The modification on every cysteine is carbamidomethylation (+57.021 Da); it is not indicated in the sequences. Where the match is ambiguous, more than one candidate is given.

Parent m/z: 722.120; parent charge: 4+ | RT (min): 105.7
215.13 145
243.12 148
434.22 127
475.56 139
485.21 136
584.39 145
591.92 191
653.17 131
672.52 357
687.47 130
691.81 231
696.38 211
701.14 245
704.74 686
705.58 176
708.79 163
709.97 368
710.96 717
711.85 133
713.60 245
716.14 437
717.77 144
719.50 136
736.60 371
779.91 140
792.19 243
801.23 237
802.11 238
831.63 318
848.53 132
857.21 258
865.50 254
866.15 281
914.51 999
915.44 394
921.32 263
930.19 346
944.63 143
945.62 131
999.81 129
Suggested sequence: VVRDSDLEIEEEAEDLVLHFESAIK (fairly confident)
PTMs: none
Chemical formula: C126H201N31O46
Theoretical neutral mass: 2884.4342 Da
Explained intensity: 39%
Backbone bonds with an ion: 8 of 24
Protein match: Polyphosphate kinase (ppk, A0A1S1P539)
Protein positions: 306-330
Taxon: Methylorubrum extorquens
Observed mass: 2884.451 Da
Annotated peaks:
215.13 145 unknown
243.12 148 unknown
434.22 127 unknown
475.56 139 unknown
485.21 136 unknown
584.39 145 unknown
591.92 191 unknown
653.17 131 unknown
672.52 357 b6
687.47 130 unknown
691.81 231 unknown
696.38 211 unknown
701.14 245 y12²⁺
704.74 686 unknown
705.58 176 unknown
708.79 163 unknown
709.97 368 unknown
710.96 717 unknown
711.85 133 unknown
713.60 245 unknown
716.14 437 unknown
717.77 144 p-H2O⁴⁺
719.50 136 unknown
736.60 371 y13²⁺
779.91 140 unknown
792.19 243 y14-H2O²⁺
801.23 237 y14²⁺
802.11 238 unknown
831.63 318 y7
848.53 132 unknown
857.21 258 unknown
865.50 254 b15²⁺ or y15²⁺
866.15 281 unknown
914.51 999 b8
915.44 394 b8 M+1
921.32 263 unknown
930.19 346 y16²⁺
944.63 143 y8
945.62 131 unknown
999.81 129 unknown

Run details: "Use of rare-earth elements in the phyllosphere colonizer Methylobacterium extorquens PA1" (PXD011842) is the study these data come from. The sample analysed here came from Methylorubrum extorquens PA1. Conditions of this sample: strain: PA1; material: bacterial cells; setting: in planta (Arabidopsis thaliana phyllosphere). Peptides were generated by digestion with trypsin. These are HCD spectra acquired on Orbitrap Fusion. Fragment tolerance: 0.5 m/z.